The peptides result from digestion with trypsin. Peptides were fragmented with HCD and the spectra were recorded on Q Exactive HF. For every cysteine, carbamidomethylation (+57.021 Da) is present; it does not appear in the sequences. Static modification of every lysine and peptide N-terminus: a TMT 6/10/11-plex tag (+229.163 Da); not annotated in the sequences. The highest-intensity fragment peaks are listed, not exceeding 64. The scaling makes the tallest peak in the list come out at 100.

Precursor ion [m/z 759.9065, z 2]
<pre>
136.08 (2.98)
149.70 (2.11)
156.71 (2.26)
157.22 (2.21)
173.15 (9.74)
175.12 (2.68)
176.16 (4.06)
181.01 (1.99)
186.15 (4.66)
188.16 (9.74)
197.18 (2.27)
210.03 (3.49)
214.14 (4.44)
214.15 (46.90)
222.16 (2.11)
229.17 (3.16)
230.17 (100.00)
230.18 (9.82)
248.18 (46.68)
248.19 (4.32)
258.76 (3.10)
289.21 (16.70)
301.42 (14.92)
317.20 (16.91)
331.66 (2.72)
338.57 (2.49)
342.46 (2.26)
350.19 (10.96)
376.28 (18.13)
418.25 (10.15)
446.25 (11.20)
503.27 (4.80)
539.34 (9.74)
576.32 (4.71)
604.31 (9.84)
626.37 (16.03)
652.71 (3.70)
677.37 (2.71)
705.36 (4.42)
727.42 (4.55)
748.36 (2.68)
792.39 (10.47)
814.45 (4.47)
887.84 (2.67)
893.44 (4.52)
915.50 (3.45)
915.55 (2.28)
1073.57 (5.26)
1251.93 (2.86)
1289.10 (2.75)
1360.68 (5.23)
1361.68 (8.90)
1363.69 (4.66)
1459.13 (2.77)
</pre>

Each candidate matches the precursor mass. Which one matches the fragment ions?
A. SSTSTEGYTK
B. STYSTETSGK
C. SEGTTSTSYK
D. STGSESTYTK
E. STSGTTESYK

SEGTTSTSYK, labeled C. The matched b and y ions number 2 for A, 3 for B, 14 for C, 3 for D and 6 for E.

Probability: 0.99
Fragment ions:
m/z 376.28: y1
m/z 539.34: y2
m/z 626.37: y3
m/z 727.42: y4
m/z 814.45: y5
m/z 915.50: y6
m/z 1073.57: y8
m/z 317.20: b1
m/z 446.25: b2
m/z 503.27: b3
m/z 604.31: b4
m/z 705.36: b5
m/z 792.39: b6
m/z 893.44: b7
m/z 289.21: a1
m/z 418.25: a2
m/z 576.32: a4
m/z 677.37: a5
m/z 136.08: Y immonium
m/z 230.17: cleaved tag